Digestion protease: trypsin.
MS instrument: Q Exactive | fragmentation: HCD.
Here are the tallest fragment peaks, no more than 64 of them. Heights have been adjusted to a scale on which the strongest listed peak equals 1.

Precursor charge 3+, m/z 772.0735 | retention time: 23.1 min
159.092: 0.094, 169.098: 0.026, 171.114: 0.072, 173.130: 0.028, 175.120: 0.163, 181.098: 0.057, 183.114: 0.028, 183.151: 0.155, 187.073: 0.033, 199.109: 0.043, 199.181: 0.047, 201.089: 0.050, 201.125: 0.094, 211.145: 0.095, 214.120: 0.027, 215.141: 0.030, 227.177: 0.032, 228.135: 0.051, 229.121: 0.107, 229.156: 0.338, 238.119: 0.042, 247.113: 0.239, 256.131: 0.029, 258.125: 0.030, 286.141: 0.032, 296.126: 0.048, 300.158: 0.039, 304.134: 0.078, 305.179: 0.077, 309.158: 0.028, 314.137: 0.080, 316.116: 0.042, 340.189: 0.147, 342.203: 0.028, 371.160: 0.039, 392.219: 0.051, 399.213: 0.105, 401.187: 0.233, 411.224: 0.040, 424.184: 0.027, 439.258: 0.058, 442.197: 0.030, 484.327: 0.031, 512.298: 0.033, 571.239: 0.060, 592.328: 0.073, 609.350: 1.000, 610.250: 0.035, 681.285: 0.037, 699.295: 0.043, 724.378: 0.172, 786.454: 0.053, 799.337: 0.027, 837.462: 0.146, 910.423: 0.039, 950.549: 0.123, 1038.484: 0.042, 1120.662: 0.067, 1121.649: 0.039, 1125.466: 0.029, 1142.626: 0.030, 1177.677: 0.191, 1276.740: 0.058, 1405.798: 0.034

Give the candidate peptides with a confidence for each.
AGPTDGEAPIEVGGLLLDPISHR
ID confidence: almost certain

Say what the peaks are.
169.098 [internal AP]; 171.114 [internal GL]; 173.130 [internal IS-CO]; 175.120 [y1]; 181.098 [internal PT-H2O]; 183.114 [internal IS-H2O]; 183.151 [internal PI-CO]; 187.073 [internal GE]; 199.109 [internal PT]; 199.181 [internal LL-CO]; 201.089 [internal EA]; 201.125 [internal IS]; 211.145 [internal PI]; 214.120 [internal VGG]; 227.177 [internal LL]; 228.135 [internal GGL]; 229.121 [internal EV]; 238.119 [internal GPT-H2O]; 256.131 [internal GPT]; 286.141 [internal EVG]; 296.126 [internal PTD-H2O]; 305.179 [y5²⁺]; 309.158 [b4-H2O]; 314.137 [internal PTD]; 340.189 [internal PIE]; 342.203 [internal IEV]; 371.160 [internal GPTD]; 399.213 [y3]; 411.224 [internal EAPI]; 424.184 [b5-H2O]; 439.258 [internal PIEV]; 442.197 [b5]; 512.298 [y4]; 571.239 [internal PTDGEA]; 592.328 [y5-NH3]; 609.350 [y5]; 610.250 [b7-H2O]; 681.285 [b8-H2O]; 699.295 [b8]; 724.378 [y6]; 837.462 [y7]; 950.549 [y8]; 1038.484 [b11]; 1120.662 [y10]; 1177.677 [y11]; 1276.740 [y12]; 1405.798 [y13]

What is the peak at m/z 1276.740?
m/z 1276.740 is identified as y12, representing the last 12 residues (VGGLLLDPISHR), charge 1+.

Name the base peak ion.
m/z 609.350 is labelled y5, which refers to the last 5 residues (PISHR), charge 1+.

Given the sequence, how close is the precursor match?
From the calculated m/z, 772.0728, an error of +0.9 ppm follows.

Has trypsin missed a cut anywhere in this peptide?
No.